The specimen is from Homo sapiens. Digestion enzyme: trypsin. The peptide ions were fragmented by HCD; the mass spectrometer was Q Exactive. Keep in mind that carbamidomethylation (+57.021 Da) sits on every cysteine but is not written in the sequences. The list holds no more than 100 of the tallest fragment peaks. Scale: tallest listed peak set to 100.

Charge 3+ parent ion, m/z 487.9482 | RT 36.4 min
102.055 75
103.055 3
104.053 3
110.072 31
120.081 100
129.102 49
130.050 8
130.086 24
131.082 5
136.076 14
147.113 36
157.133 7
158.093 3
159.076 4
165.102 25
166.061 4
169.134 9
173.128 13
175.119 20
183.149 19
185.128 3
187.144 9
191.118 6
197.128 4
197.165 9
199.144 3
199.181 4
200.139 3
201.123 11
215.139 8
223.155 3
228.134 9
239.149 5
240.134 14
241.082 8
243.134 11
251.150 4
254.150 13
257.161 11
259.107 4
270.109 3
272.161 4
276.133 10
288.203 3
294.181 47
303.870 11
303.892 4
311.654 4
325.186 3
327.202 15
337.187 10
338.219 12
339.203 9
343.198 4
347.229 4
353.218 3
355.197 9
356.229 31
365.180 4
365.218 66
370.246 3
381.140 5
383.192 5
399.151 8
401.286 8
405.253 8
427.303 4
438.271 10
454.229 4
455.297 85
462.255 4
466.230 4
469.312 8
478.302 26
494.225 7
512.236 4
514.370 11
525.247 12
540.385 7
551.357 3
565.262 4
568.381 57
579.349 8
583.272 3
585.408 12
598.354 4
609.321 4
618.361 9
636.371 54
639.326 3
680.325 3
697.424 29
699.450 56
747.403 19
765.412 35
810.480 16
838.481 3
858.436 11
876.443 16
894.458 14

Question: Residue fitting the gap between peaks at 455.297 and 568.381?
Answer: A residue mass of 113.084, that of leucine or isoleucine (L/I), matches the observed gap of 113.084.

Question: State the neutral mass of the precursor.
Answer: Result 1460.823 Da; calc: (m/z − 1.00728) × 3.

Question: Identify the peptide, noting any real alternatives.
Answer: KQVVLEEGTIAFK (very strong)

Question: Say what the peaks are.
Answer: 147.113: y1+, 294.181: y2+, 365.218: y3+, 478.302: y4+, 579.349: y5+, 636.371: y6+, 765.412: y7+, 894.458: y8+, 257.161: b2+, 356.229: b3+, 455.297: b4+, 568.381: b5+, 697.424: b6+, 129.102: y1-H2O+, 130.086: y1-NH3+, 618.361: y6-H2O+, 747.403: y7-H2O+, 876.443: y8-H2O+, 239.149: b2-H2O+, 240.134: b2-NH3+, 120.081: b2-H2O++, 338.219: b3-H2O+, 339.203: b3-NH3+, 438.271: b4-NH3+, 551.357: b5-NH3+, 427.303: a4+, 540.385: a5+, 131.082: int. GT-CO, 157.133: int. IA-CO, 159.076: int. GT, 185.128: int. IA, 187.144: int. TI-CO, 197.128: int. TI-H2O, 199.144: int. VV, 200.139: int. QV-CO, 215.139: int. TI, 228.134: int. QV, 243.134: int. LE, 254.150: int. GTI-H2O, 272.161: int. GTI, 327.202: int. QVV, 343.198: int. GTIA, 102.055: E immonium

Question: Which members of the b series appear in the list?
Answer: b2, b3, b4, b5 and b6.

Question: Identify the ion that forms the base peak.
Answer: That's b2-H2O++ at m/z 120.081, in other words the first 2 residues (KQ), charge 2+ after loss of water.